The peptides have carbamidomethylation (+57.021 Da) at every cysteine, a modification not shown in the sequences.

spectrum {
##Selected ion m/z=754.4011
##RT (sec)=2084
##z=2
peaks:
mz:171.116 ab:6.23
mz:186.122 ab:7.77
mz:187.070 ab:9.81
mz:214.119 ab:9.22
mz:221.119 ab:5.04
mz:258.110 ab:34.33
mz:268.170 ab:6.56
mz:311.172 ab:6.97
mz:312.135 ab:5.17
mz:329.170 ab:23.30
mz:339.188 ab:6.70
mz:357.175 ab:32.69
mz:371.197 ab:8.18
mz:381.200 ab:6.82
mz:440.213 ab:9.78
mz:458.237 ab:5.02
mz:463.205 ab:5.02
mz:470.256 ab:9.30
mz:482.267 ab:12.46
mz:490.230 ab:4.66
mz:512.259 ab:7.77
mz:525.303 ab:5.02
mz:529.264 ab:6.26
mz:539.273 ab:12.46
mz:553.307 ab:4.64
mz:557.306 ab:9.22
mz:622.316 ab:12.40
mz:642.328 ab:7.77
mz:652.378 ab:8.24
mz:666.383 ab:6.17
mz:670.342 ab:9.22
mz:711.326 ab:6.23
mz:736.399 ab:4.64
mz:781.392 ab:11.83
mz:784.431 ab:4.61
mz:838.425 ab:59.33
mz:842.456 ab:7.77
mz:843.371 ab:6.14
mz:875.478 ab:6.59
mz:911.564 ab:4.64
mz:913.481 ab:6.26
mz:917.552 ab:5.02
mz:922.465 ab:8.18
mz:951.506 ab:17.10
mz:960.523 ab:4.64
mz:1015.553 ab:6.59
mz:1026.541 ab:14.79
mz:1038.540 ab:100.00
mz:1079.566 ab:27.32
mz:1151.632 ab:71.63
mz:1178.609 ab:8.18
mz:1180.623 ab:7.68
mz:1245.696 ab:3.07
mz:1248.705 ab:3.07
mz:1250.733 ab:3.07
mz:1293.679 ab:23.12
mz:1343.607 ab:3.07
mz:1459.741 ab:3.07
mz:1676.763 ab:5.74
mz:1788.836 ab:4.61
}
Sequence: ADAVLSLGDAITAYK, confident
Elemental formula: C67H110N16O23; Calculated monoisotopic mass: 1506.7930 Da; Precursor mass error: -3.5 ppm; Share of listed intensity explained: 59%; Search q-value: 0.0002; Residues whose order the peaks leave open: A1-D2, A13-K15
Peaks accounted for:
381.200  y3
482.267  y4
666.383  y6
781.392  y7
838.425  y8
951.506  y9
1038.540  y10
1151.632  y11
1250.733  y12
187.070  b2
258.110  b3
357.175  b4
470.256  b5
557.306  b6
842.456  b9
913.481  b10
1026.541  b11
539.273  b6-H2O
652.378  b7-H2O
1180.623  b13-H2O

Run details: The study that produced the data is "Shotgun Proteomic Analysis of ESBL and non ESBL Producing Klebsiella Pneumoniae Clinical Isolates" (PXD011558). Species sampled: Klebsiella pneumoniae subsp. pneumoniae KP5-1. Proteins were cut into peptides with trypsin. Run on TripleTOF 5600.